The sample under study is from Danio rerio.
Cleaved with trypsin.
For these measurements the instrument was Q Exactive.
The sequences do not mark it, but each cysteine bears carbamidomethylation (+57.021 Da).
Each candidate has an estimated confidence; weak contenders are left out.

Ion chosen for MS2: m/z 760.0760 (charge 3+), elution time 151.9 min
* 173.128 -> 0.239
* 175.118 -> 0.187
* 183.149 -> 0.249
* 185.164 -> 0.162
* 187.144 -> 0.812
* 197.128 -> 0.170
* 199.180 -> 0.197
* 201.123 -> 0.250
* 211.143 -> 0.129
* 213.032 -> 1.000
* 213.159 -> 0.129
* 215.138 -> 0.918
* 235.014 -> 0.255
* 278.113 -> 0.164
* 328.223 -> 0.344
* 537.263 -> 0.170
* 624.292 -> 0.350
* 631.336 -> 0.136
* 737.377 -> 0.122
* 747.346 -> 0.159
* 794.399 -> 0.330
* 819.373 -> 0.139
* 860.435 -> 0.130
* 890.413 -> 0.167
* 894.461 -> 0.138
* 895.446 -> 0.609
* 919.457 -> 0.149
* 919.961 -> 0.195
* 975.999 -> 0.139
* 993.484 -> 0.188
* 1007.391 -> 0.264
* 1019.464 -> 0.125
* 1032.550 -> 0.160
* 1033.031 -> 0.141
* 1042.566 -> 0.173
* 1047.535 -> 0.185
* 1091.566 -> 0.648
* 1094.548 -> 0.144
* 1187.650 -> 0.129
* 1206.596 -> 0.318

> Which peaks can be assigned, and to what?
y1 = 175.118, y5 = 537.263, y6 = 624.292, y7 = 737.377, y8 = 794.399, y9 = 895.446, y11 = 1091.566, y12 = 1206.596, y18²⁺ = 919.457, y19²⁺ = 975.999, y20²⁺ = 1032.550, b2 = 215.138, b3 = 328.223, b11 = 1187.650, b2-H2O = 197.128, a2 = 187.144, int(VT-CO) = 173.128, int(VT) = 201.123, y18²⁺+i = 919.961

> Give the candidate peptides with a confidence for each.
TIIITSDVTKDPVTGLSSTSSR (prob. 0.99)

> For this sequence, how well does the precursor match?
Calculation gives m/z 760.0761, hence an error of -0.1 ppm.

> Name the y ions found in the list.
y1, y5, y6, y7, y8, y9, y11, y12, y18, y19 and y20.